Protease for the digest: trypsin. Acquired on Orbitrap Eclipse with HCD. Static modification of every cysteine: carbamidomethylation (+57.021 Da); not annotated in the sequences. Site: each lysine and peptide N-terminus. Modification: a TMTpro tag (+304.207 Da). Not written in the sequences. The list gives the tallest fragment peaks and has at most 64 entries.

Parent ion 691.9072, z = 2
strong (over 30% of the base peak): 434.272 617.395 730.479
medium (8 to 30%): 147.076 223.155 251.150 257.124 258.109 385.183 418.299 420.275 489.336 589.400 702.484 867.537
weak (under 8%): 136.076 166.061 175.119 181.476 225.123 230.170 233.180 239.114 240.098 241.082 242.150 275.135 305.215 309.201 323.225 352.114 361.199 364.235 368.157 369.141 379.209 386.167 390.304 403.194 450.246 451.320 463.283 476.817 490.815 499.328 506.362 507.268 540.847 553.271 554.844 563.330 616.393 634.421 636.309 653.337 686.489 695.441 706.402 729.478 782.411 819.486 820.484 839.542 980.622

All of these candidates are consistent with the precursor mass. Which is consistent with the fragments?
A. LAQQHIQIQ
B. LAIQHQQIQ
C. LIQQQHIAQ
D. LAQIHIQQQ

Option: D; peptide: LAQIHIQQQ.

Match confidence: high
Fragment assignments: y1 147.076, internal IH-CO 223.155, internal QI 242.150, internal IH 251.150, y2-H2O 257.124, y2-NH3 258.109, y2 275.135, tag ion 305.215, internal IHI 364.235, internal QIH 379.209, y3-H2O 385.183, y3-NH3 386.167, a1 390.304, y3 403.194, b1 418.299, b5++ 434.272, internal AQIH 450.246, b2 489.336, b6++ 490.815, internal HIQQ 507.268, b7++ 554.844, a3 589.400, b3 617.395, y5-NH3 636.309, y5 653.337, a4 702.484, b4 730.479, a5 839.542, b5 867.537, b6 980.622